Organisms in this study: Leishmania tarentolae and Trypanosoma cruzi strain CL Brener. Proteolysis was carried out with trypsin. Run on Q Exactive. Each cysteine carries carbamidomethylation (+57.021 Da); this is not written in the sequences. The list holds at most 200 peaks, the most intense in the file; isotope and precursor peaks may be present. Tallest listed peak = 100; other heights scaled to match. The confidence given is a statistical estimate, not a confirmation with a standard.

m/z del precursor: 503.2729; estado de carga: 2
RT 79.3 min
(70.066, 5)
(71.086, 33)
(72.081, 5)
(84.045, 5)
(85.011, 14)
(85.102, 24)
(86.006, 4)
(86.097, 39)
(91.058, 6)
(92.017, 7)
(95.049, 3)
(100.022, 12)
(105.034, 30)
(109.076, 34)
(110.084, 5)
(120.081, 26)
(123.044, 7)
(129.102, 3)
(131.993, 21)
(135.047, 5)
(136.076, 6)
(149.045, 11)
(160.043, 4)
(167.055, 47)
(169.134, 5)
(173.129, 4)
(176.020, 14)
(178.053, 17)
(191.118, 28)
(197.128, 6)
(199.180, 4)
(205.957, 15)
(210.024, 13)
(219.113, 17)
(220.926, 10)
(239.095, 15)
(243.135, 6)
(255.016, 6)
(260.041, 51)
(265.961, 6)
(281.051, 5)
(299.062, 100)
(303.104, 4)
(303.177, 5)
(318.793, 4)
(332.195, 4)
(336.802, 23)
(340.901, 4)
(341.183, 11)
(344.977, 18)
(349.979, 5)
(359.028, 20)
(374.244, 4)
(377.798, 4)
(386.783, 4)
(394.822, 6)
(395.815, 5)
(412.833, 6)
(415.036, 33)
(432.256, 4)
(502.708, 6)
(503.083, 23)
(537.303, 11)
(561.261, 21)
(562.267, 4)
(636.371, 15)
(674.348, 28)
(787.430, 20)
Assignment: AFLIEEQR
Certainty: 95%
Runners-up: none
Elemental formula: C45H72N12O14; Calculated monoisotopic mass: 1004.5291 Da; Explained intensity: 21%; Bond coverage: 4 of 7; Measured neutral mass: 1004.531 Da; Order not shown by the fragments: A1-F2, Q7-R8
Fragment assignments:
84.045  Imm-E-H2O
86.097  Imm-L/I
120.081  Imm-F
191.118  a2
219.113  b2
303.177  y2
332.195  b3
374.244  internal FLI
561.261  y4
562.267  y4 isotope
674.348  y5
787.430  y6